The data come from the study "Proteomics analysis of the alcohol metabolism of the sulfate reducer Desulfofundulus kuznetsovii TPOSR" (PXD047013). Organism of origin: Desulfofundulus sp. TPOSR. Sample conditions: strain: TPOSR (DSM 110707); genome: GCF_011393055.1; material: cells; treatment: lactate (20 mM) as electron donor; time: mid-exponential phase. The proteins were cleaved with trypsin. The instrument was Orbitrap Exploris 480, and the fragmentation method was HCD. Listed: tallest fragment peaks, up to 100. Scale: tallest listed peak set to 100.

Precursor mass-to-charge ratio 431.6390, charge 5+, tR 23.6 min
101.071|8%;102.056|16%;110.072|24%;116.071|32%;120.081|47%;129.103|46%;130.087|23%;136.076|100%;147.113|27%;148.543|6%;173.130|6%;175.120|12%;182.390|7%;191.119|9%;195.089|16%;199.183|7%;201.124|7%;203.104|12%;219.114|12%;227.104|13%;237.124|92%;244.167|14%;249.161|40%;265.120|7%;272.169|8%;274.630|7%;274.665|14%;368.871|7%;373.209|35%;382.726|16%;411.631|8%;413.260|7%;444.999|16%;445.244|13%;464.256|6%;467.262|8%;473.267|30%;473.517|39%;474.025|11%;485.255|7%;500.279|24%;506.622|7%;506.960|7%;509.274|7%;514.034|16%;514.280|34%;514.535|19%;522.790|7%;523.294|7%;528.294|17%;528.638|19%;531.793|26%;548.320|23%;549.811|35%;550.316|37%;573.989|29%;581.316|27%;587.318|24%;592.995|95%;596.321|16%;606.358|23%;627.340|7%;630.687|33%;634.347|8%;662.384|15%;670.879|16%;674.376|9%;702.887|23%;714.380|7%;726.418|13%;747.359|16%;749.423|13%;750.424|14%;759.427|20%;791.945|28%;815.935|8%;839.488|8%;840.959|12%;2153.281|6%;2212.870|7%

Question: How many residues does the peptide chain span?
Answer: 19 residues.

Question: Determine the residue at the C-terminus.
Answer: Residue: lysine (K).

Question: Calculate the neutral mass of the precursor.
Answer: With 1.00728 as the proton mass, (m/z − 1.00728) × 5 = 2153.159 Da.

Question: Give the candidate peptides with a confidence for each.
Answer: TYIGHGGKEIVERVLEPEK
Probability: 99%
Other contenders: none in contention

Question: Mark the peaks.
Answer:
102.056 → Imm-E
110.072 → Imm-H
129.103 → y1-H2O
130.087 → y1-NH3
136.076 → Imm-Y
147.113 → y1
237.124 → a2
265.120 → b2
373.209 → y3
500.279 → y8^2+
528.294 → y14^3+
549.811 → y9^2+
550.316 → y9^2+ isotope
573.989 → y15^3+
592.995 → y16^3+
606.358 → y10^2+
630.687 → y17^3+
670.879 → y11^2+
726.418 → y12-NH3^2+
791.945 → y14^2+